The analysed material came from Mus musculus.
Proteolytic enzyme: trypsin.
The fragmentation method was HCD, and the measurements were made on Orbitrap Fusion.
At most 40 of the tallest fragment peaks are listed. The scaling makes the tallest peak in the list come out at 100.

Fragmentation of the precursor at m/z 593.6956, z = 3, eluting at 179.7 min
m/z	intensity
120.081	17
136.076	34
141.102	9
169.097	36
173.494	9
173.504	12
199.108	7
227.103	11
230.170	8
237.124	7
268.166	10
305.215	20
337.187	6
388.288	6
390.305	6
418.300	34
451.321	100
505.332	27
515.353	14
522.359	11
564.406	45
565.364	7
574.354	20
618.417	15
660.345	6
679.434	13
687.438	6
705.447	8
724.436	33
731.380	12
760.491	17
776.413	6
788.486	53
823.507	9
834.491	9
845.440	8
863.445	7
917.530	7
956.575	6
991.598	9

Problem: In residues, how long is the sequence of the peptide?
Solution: 11 residues.

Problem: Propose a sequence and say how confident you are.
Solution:
* [+304.2071]-LSSPVPAVC[+57.0215]LK[+304.2071] (99%)

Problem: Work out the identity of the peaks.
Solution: 451.321 = y1, 788.486 = b5, 564.406 = y2, 169.097 = int. PA, 418.300 = b1, 724.436 = y3, 505.332 = b2, 574.354 = b3-H2O, 305.215 = whole tag, 760.491 = a5, 268.166 = int. VPA, 991.598 = y6, 141.102 = int. PA-CO, 823.507 = y4, 956.575 = b7, 390.305 = a1
Another precursor seems to contribute: [+304.2071]-LSISETYDLK[+304.2071], 3+, precursor 593.01. Ions: 618.417 = b3, 679.434 = y3, 705.447 = b4, 834.491 = b5